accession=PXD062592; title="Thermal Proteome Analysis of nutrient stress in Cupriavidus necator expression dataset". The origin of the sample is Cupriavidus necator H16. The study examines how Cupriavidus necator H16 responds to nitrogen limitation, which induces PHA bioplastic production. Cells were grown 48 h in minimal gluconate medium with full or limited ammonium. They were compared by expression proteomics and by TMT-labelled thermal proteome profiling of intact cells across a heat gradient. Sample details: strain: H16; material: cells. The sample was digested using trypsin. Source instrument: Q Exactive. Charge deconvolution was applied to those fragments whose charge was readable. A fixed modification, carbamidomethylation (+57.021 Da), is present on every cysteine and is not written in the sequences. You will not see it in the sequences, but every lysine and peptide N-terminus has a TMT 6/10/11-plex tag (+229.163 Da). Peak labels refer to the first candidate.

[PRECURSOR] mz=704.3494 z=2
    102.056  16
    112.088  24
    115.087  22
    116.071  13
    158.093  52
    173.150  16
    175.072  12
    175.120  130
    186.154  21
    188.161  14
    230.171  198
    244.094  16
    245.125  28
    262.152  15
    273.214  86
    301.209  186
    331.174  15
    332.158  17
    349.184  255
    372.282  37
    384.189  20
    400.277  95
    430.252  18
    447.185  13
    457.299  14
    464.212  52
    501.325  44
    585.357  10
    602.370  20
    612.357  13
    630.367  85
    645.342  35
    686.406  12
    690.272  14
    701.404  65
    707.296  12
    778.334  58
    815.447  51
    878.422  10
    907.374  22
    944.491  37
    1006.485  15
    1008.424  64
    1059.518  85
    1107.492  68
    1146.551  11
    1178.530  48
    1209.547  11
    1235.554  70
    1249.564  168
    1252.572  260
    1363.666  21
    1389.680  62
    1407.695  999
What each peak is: [(175.12, "y1 +R"), (262.15, "y2 +S"), (349.18, "y3 +S"), (464.21, "y4 +D"), (707.30, "y6 +NE"), (778.33, "y7 +A"), (907.37, "y8 +E"), (1008.42, "y9 +T"), (1107.49, "y10 +V"), (301.21, "b1 +A"), (400.28, "b2 +V"), (501.33, "b3 +T"), (630.37, "b4 +E"), (701.40, "b5 +A"), (815.45, "b6 +N"), (944.49, "b7 +E"), (1059.52, "b8 +D"), (1146.55, "b9 +S"), (158.09, "y1-NH3"), (245.13, "y2-NH3"), (331.17, "y3-H2O"), (332.16, "y3-NH3"), (447.19, "y4-NH3"), (690.27, "y6-NH3"), (612.36, "b4-H2O"), (273.21, "a1"), (372.28, "a2"), (602.37, "a4"), (1407.70, "prec"), (175.07, "SS internal"), (244.09, "NE internal"), (102.06, "imm. E"), (112.09, "imm. R-NH3"), (230.17, "tag ion")]
Proposed sequence: AVTEANEDSSR 0.99
Modified residues: only the fixed ones
Molecular formula: C53[13C]4H95N16[15N]O24
Error: +0.1 ppm
Backbone bonds with an ion: 10 of 10
Source protein: Translation initiation factor IF-2 (infB, Q0K9B9)
Position in protein: 190-200
Measured neutral mass: 1406.684 Da
Order taken from the database: none